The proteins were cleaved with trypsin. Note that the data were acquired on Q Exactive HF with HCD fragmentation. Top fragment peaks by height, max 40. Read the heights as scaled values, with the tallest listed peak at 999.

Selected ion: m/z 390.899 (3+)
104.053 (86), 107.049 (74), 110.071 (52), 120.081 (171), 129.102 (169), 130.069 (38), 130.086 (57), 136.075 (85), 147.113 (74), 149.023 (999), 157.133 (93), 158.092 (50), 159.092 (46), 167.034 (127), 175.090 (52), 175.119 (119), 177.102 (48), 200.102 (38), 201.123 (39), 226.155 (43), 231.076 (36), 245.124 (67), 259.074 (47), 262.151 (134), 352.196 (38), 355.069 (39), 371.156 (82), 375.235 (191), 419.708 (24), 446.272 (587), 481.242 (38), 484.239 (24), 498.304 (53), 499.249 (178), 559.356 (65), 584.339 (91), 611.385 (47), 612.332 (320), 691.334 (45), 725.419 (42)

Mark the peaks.
175.119	y1+
262.151	y2+
375.235	y3+
446.272	y4+
559.356	y5+
226.155	b2+
499.249	b5+
612.332	b6+
725.419	b7+
158.092	y1-NH3+
245.124	y2-NH3+
481.242	b5-H2O+
584.339	a6+
371.156	PTGD internal
484.239	PTGDI internal

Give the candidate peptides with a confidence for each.
  KPTGDILAISR (confidence 0.99)

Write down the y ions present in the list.
y1, y2, y3, y4 and y5.

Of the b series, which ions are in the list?
b2, b5, b6 and b7.